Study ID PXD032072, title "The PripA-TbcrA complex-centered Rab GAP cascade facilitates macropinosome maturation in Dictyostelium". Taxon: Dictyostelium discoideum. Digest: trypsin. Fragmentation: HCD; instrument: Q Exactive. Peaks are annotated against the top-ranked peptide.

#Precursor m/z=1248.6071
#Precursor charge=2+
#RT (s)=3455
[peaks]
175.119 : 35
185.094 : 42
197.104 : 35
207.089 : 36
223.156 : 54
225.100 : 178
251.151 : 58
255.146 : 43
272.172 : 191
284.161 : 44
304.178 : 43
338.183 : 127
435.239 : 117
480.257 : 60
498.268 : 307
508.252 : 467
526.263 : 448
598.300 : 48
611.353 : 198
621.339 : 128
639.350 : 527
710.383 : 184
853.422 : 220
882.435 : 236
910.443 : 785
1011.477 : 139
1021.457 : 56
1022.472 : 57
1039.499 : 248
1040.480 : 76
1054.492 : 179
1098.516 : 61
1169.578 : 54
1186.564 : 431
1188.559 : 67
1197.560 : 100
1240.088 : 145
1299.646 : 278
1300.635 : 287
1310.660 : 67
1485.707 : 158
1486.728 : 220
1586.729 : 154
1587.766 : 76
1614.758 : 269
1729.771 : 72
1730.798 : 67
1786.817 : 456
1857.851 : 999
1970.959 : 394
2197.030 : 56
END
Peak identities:
175.119 y1
185.094 b2-H2O
197.104 internal-SH-CO
207.089 internal-SH-H2O
223.156 internal-HI-CO
225.100 internal-SH
251.151 internal-HI
255.146 y2-NH3
272.172 y2
284.161 b3-H2O
338.183 internal-SHI
435.239 y3
498.268 a5
508.252 b5-H2O
526.263 b5
598.300 y4
611.353 a6
621.339 b6-H2O
639.350 b6
710.383 b7
853.422 y7
882.435 b9
910.443 y8
1011.477 b10
1022.472 y9-NH3
1039.499 y9
1054.492 y18++
1186.564 y10
1197.560 b11
1240.088 precursor-NH3++
1299.646 y11
1310.660 b12
1485.707 y12
1586.729 b14
1614.758 y13
1729.771 y14
1786.817 y15
1857.851 y16
1970.959 y17
Best candidate: TTVSHIAGDEWLFEGPGTYYPR, probability 0.99
Monoisotopic mass: 2495.1757 Da; Mass error: +9.6 ppm; Matched intensity: 89%; Bonds covered: 16 of 21; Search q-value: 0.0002; From protein: Major vault protein beta (mvpB, P54659); Observed mass: 2495.200 Da